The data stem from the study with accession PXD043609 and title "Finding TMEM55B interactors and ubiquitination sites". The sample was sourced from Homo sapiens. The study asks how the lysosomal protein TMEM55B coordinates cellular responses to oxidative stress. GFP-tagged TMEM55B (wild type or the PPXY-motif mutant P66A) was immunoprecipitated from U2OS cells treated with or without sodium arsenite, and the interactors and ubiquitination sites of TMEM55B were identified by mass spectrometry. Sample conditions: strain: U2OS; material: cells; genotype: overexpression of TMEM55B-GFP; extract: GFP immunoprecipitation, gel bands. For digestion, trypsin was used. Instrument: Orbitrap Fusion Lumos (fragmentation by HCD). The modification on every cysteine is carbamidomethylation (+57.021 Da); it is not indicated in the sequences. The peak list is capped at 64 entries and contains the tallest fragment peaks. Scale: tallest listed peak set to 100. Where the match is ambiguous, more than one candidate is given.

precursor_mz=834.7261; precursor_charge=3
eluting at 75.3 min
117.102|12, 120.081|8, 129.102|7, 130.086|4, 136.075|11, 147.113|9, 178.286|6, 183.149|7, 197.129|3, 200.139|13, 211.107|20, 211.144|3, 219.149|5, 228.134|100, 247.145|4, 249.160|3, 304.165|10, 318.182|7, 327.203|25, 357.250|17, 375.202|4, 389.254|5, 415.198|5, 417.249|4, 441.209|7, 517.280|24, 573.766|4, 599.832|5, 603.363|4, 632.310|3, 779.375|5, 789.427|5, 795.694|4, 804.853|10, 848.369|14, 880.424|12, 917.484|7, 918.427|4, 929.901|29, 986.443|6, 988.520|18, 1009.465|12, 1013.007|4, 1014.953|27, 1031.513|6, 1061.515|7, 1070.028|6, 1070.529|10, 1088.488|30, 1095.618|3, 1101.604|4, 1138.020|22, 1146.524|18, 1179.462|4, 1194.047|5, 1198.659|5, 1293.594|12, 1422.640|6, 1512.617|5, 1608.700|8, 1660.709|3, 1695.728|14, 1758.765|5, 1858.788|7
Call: VQVFGLYSGEEFHETFDCPIK
Probability correct: 99%
Mods: only the fixed ones
Monoisotopic mass: 2501.1573 Da
Precursor error: -0.3 ppm
Bond coverage: 17 of 20
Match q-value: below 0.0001
Protein: Vacuolar protein sorting-associated protein 41 homolog (VPS41, P49754)
Residues: 108-128
Taxon: Homo sapiens
Neutral mass: 2501.156 Da
Matched peaks: b2 (228.134), y18++ (1088.488), y15++ (929.901), y17++ (1014.953), b3 (327.203), y4 (517.280), y19++ (1138.020), b2-NH3 (211.107), y9 (1146.524), y3 (357.250), y14++ (848.369), y14 (1695.728), a2 (200.139), y8 (1009.465), y7 (880.424), y10 (1293.594), immonium Y (136.075), y13++ (804.853), int VFG (304.165), y1 (147.113), y13 (1608.700), immonium F (120.081), y1-H2O (129.102), y15 (1858.788), int PI-CO (183.149), int FGL (318.182), y11 (1422.640), y16++ (986.443), b7-H2O (789.427), y6 (779.375), int VF-CO (219.149), y9++ (573.766), y1-NH3 (130.086), int VF (247.145), int QVF (375.202), int VFGL (417.249), y5 (632.310), int PI (211.144)